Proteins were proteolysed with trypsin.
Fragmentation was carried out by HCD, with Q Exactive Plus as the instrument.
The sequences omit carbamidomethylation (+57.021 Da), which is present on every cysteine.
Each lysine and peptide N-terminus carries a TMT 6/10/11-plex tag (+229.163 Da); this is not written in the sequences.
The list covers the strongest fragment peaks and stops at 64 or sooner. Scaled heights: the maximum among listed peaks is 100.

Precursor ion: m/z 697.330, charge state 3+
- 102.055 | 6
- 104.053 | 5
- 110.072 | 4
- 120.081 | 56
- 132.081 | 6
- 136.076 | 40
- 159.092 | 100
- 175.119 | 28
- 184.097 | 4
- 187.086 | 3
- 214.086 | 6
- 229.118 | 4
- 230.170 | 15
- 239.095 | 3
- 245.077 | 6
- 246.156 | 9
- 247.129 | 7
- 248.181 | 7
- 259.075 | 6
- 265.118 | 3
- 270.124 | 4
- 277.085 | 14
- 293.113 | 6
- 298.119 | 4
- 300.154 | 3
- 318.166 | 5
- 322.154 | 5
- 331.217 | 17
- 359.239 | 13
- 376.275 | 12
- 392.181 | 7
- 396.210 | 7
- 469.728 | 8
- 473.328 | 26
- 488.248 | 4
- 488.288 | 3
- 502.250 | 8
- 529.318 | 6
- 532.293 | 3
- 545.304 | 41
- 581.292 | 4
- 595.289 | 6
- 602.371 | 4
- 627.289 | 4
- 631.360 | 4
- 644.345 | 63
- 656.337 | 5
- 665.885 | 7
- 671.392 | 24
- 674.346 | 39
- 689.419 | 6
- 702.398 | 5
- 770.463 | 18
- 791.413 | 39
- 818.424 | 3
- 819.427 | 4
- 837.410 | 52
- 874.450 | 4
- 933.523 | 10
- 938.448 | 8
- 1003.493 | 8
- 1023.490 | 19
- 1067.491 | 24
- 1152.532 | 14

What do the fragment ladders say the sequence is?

Precursor neutral mass is 2088.968 Da (m/z 697.330, charge state 3+).

The y ladder begins at 19.018 (water plus a proton) and is read from the C-terminus:
y1 175.119: +156.101 = R
y2 246.156: +71.037 = A
y3 359.239: +113.083 = L/I
y? 545.304: +186.065 = possibly W, or A + D, or E + G (order not shown)
y? 674.346: +129.042 = E
y? 837.410: +163.064 = Y
y? 1023.490: +186.080 = W
y? 1152.532: +129.042 = E
From the final y ion to the full peptide (MH+): 937.44 = an open gap

b-ion series, N-terminus onward, starting at 1.007 (a proton):
b1 331.217: +330.210 = T with the terminal +229.16
b3 529.318: +198.101 = possibly P + T (order not shown)
b4 644.345: +115.027 = D
b5 791.413: +147.068 = F
b6 938.448: +147.035 = M(+15.99)
b7 1067.491: +129.043 = E

Result: T[198.101]DFM(+15.99)EWYE[186.065]LAR, incomplete where a mass is shown. Each L may be isoleucine.

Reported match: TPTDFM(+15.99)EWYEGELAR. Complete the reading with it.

198.101: PT, 198.100 by calculation
186.065: GE, 186.064 by calculation
Calculated mass 2088.967 Da; observed 2088.968 Da.

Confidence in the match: 99%
Peak labels: immonium E = 102.055; immonium M = 104.053; immonium F = 120.081; immonium Y = 136.076; immonium W = 159.092; y1 = 175.119; intact tag = 230.170; y2 = 246.156; int(M(+15.99)E-H2O) = 259.075; int(YE-CO) = 265.118; int(M(+15.99)E) = 277.085; int(YE) = 293.113; int(GEL) = 300.154; b1 = 331.217; y3 = 359.239; b3 = 529.318; y5 = 545.304; b4 = 644.345; y6-H2O = 656.337; y6 = 674.346; b5 = 791.413; y7 = 837.410; b6-CH4SO = 874.450; b6 = 938.448; b7-CH4SO = 1003.493; y8 = 1023.490; b7 = 1067.491; y9 = 1152.532